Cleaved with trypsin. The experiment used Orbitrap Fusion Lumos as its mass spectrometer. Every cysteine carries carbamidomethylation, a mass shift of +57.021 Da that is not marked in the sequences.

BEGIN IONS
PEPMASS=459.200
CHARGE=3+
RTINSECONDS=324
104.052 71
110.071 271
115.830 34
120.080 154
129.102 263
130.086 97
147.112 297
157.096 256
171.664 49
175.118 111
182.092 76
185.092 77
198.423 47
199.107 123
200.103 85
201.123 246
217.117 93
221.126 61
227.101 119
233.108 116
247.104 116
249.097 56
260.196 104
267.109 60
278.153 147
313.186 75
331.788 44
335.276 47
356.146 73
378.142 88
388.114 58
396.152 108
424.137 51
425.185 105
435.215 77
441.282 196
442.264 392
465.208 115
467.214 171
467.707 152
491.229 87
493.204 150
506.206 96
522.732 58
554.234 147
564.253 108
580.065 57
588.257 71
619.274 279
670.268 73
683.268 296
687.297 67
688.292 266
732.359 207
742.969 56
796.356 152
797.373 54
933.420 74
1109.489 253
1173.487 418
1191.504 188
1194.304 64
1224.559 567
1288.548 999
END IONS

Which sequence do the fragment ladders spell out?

For the precursor at m/z 459.200 in charge state 3+, the neutral mass is 1374.578 Da.

Stepping through the y ions from the C-terminus, beginning from water plus a proton (19.018):
y1 147.112: +128.094 = K
y2 278.153: +131.041 = M
y3 425.185: +147.032 = M(+15.99)
y4 554.234: +129.049 = E
y5 683.268: +129.034 = E
y6 796.356: +113.088 = L/I
y7 933.420: +137.064 = H
y9 1191.504: +258.084 = tentatively E + E
y10 1288.548: +97.044 = P
The gap from the last y ion to the whole peptide (MH+) is 87.04, which corresponds to S

The steps fix SP{258.084}HLEEM(+15.99)MK, where a mass stands for residues that they leave open. Mass does not tell L from I, so L stands for either.

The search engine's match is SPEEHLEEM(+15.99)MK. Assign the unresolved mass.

- EE: calculated 258.085, observed 258.084
Its calculated mass is 1374.580 Da, and the precursor gives 1374.578.

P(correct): 0.95
Annotation: 104.05 = immonium M, 110.07 = immonium H, 129.10 = y(1)-18, 130.09 = y(1)-17, 147.11 = y(1), 157.10 = a(2), 185.09 = b(2), 278.15 = y(2), 356.15 = PEE internal, 378.14 = EEH-18 internal, 396.15 = EEH internal, 425.19 = y(3), 435.22 = y(7)-64(2+), 467.21 = y(7)(2+), 493.20 = PEEH internal, 522.73 = y(8)-18(2+), 554.23 = y(4), 619.27 = y(5)-64, 683.27 = y(5), 688.29 = p(2+), 732.36 = y(6)-64, 796.36 = y(6), 933.42 = y(7), 1173.49 = y(9)-18, 1191.50 = y(9), 1224.56 = y(10)-64, 1288.55 = y(10)